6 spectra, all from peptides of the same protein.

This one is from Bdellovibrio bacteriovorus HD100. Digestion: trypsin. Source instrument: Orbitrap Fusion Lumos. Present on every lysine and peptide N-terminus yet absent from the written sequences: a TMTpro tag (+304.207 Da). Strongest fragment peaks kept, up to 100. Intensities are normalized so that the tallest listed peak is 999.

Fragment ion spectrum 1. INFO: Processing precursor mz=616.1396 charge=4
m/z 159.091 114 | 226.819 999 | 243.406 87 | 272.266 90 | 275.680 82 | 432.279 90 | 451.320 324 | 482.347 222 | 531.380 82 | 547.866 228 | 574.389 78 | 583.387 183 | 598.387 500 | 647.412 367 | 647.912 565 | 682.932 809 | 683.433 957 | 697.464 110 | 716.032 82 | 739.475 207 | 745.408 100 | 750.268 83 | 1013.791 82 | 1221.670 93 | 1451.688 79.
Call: KLIMAQALLSSVFK (almost certain)
What each peak is: y1 = 451.32, b3(2+) = 482.35, b4(2+) = 547.87, b5(2+) = 583.39, y2 = 598.39, b6(2+) = 647.41, b6(2+) 13C = 647.91, b7(2+) = 682.93, b7(2+) 13C = 683.43, y3 = 697.46, b8(2+) = 739.48

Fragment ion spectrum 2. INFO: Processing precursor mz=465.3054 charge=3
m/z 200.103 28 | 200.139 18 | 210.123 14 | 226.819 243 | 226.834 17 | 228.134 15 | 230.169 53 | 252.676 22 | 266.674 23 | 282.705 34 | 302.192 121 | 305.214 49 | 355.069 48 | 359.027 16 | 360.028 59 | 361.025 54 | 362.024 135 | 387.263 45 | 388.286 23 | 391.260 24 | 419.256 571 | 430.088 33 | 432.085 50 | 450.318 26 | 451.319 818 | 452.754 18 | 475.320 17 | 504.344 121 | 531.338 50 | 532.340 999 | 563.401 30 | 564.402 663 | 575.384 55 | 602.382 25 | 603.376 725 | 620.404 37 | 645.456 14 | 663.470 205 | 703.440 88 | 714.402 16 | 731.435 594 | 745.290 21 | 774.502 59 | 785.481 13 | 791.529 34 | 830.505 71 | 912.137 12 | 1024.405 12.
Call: NLAQVLK (almost certain)
What each peak is: internal-AQ = 200.10, internal-QV-CO = 200.14, internal-QV = 228.13, y2(2+) = 282.71, cleaved tag = 305.21, a1 = 391.26, b1 = 419.26, y1 = 451.32, a2 = 504.34, b2 = 532.34, y2 = 564.40, a3 = 575.38, b3 = 603.38, y3-H2O = 645.46, y3 = 663.47, a4 = 703.44, b4-NH3 = 714.40, b4 = 731.44, y4-NH3 = 774.50, y4 = 791.53, b5 = 830.51

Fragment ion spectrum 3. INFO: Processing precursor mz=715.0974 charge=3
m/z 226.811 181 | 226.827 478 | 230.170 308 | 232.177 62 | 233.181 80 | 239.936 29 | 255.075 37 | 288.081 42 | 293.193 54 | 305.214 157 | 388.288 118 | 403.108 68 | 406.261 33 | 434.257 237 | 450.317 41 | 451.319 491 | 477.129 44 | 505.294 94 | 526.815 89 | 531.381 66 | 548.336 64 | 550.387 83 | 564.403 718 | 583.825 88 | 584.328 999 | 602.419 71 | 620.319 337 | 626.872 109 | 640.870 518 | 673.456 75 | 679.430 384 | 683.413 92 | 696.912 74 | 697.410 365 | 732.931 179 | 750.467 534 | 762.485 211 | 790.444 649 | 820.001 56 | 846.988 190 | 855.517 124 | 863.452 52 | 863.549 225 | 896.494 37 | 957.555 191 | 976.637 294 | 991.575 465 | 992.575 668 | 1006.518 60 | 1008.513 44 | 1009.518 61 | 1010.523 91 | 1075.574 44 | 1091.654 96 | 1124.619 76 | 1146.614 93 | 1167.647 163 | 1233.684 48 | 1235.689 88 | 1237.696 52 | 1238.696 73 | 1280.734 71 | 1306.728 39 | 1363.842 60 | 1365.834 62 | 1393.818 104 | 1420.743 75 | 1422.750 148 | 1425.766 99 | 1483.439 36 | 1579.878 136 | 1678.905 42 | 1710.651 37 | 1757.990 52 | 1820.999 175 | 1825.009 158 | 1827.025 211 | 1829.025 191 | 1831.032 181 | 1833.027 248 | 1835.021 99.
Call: EADKDIIADLK (almost certain)
What each peak is: cleaved tag = 305.21, a1 = 406.26, b1 = 434.26, y1 = 451.32, b2 = 505.29, b4(2+) = 526.82, internal-DK = 548.34, y2 = 564.40, b5(2+) = 584.33, b3 = 620.32, b6(2+) = 640.87, y3 = 679.43, b7(2+) = 697.41, b8(2+) = 732.93, y4 = 750.47, y8(2+) = 762.49, b9(2+) = 790.44, y9(2+) = 820.00, b10(2+) = 846.99, y10(2+) = 855.52, y5 = 863.55, y6 = 976.64, y7 = 1091.65, b5 = 1167.65, b6 = 1280.73, b7 = 1393.82, b9 = 1579.88

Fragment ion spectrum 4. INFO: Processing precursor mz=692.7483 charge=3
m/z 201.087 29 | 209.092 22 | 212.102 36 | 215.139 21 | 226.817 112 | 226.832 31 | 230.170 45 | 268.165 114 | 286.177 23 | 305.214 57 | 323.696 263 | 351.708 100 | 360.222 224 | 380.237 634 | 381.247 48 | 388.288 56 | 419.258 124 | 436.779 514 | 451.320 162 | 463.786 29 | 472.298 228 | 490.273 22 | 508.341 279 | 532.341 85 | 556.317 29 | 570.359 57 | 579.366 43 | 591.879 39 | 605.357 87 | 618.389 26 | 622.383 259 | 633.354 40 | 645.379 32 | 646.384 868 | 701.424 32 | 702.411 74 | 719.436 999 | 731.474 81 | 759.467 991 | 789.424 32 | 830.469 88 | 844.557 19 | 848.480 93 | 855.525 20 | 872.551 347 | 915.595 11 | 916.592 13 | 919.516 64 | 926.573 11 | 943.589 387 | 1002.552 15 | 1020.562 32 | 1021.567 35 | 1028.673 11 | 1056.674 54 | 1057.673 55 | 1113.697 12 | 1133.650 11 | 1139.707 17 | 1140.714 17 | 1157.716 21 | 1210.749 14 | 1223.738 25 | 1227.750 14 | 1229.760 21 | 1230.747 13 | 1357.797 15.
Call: NLNILALTAEPNGK (almost certain)
What each peak is: internal-AE = 201.09, internal-PN = 212.10, internal-LT = 215.14, internal-ALT-H2O = 268.17, internal-ALT = 286.18, cleaved tag = 305.21, y4-NH3(2+) = 351.71, y4(2+) = 360.22, b1 = 419.26, y1 = 451.32, y2 = 508.34, b2 = 532.34, y3-NH3 = 605.36, a3 = 618.39, y3 = 622.38, b3 = 646.38, y4-H2O = 701.42, y4-NH3 = 702.41, y4 = 719.44, a4 = 731.47, b4 = 759.47, y5-H2O = 830.47, a5 = 844.56, y5 = 848.48, b5-NH3 = 855.53, b5 = 872.55, a6 = 915.60, y6 = 919.52, b6 = 943.59, y7-H2O = 1002.55, y7 = 1020.56, y7 13C = 1021.57, a7 = 1028.67, b7 = 1056.67, b7 13C = 1057.67, y8 = 1133.65, b8-H2O = 1139.71, b8-H2O 13C = 1140.71, b8 = 1157.72, b9-H2O = 1210.75, b10 = 1357.80

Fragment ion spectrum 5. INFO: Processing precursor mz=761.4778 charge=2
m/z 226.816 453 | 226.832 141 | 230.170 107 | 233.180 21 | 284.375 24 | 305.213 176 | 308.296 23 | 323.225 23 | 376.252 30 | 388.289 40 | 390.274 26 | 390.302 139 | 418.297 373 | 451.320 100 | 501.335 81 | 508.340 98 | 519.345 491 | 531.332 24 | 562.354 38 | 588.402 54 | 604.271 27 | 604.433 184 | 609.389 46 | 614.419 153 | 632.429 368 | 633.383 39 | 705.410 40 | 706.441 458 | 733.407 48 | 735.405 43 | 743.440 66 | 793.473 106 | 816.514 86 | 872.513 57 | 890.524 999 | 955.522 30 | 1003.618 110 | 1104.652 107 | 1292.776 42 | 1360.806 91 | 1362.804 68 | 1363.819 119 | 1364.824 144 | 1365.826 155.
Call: ITIPSPTGK (almost certain)
What each peak is: cleaved tag = 305.21, a1 = 390.30, b1 = 418.30, y1 = 451.32, b2-H2O = 501.34, y2 = 508.34, b2 = 519.35, a3 = 604.43, y3 = 609.39, b3-H2O = 614.42, b3 = 632.43, y4 = 706.44, y5 = 793.47, b5 = 816.51, y6-H2O = 872.51, y6 = 890.52, y7 = 1003.62, y8 = 1104.65

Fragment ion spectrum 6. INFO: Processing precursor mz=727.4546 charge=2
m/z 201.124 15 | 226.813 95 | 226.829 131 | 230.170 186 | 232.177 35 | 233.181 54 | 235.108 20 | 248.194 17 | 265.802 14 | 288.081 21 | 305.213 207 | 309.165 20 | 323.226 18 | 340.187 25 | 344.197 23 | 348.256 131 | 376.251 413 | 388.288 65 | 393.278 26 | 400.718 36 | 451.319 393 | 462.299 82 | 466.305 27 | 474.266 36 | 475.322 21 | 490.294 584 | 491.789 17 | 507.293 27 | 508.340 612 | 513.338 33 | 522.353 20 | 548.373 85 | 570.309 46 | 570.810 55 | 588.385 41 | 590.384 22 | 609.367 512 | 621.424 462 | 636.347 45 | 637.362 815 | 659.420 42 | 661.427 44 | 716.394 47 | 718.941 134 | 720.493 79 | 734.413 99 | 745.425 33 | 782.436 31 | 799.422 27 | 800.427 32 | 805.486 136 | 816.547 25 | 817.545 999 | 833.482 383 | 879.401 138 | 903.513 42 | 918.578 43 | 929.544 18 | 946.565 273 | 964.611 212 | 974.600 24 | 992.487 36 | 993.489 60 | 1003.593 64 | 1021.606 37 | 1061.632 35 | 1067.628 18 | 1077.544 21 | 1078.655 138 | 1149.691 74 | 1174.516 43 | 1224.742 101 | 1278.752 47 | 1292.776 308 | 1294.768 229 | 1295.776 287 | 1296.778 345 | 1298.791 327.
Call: ANFPVLGK (almost certain)
What each peak is: cleaved tag = 305.21, internal-FPV = 344.20, a1 = 348.26, b1 = 376.25, y1 = 451.32, a2 = 462.30, b2 = 490.29, y2 = 508.34, a3 = 609.37, y3 = 621.42, b3 = 637.36, parent-NH3(2+) = 718.94, y4 = 720.49, b4 = 734.41, a5 = 805.49, y5 = 817.55, b5 = 833.48, a6 = 918.58, b6-NH3 = 929.54, b6 = 946.57, y6 = 964.61, b7 = 1003.59, y7-NH3 = 1061.63, y7 = 1078.66

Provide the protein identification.
Isoleucine--tRNA ligase (ileS, Q6MKX0).

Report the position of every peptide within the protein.
KLIMAQALLSSVFK (263-276), EADKDIIADLK (376-386), ITIPSPTGK (509-517), NLAQVLK (779-785), ANFPVLGK (885-892), NLNILALTAEPNGK (1022-1035).

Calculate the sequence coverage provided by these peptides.
Coverage by residue: 63 of 1056 (6%).